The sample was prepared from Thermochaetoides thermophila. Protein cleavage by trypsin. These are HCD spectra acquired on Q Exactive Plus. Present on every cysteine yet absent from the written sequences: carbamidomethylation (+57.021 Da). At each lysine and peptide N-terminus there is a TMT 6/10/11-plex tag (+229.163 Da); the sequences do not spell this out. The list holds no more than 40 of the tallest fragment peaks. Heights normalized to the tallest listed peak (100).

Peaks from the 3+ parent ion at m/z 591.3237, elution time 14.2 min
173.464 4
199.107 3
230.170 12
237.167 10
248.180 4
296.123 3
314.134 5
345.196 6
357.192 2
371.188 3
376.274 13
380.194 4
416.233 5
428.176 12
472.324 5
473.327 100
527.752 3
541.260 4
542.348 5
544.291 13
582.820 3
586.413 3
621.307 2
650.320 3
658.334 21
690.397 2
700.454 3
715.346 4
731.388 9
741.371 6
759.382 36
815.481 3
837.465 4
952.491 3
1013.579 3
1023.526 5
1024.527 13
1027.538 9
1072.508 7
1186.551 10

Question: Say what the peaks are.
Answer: 376.274 y1 +K; 473.327 y2 +P; 237.167 y2++; 586.413 y3 +I; 700.454 y4 +N; 815.481 y5 +D; 1013.579 y7 +PT; 345.196 b1 +D; 416.233 b2 +A; 544.291 b3 +Q; 658.334 b4 +N; 759.382 b5 +T; 1072.508 b8 +PTD; 1186.551 b9 +N; 741.371 b5-H2O; 731.388 a5; 199.107 int(TP); 296.123 int(PTD-H2O); 314.134 int(PTD); 428.176 int(PTDN); 541.260 int(PTDNI); 230.170 tag ion

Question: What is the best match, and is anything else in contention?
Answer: DAQNTPTDNIPK (99%)